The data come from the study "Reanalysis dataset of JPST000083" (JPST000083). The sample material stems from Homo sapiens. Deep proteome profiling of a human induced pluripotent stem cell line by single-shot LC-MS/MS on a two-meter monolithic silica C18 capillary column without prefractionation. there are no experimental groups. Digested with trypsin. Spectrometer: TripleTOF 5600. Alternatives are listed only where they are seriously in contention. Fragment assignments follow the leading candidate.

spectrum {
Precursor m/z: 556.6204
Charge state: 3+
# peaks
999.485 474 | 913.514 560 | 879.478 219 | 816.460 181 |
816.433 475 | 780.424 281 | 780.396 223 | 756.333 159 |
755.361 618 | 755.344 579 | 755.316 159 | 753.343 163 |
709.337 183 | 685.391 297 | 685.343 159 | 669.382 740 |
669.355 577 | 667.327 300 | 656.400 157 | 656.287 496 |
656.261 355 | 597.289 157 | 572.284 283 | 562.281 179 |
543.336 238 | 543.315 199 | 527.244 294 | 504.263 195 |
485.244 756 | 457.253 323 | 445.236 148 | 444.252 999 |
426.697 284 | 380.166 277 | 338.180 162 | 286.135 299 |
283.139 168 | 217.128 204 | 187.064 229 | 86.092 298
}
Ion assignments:
y2: 338.180
y3: 485.244
y5: 669.382
y6: 816.433
y7^2: 457.253
b3: 380.166
b4: 527.244
b5: 656.287
b6: 755.344
b7^2: 426.697
b8: 999.485
Shortlist: {"NQHFEVPFIAFYR": 0.90}
Calculated monoisotopic mass: 1666.8256 Da | Precursor error: +8.2 ppm | Explained intensity: 37% | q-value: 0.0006 | Protein: Transcription elongation factor SPT6 (SUPT6H, Q7KZ85) | Location: 368-380 | Species: Homo sapiens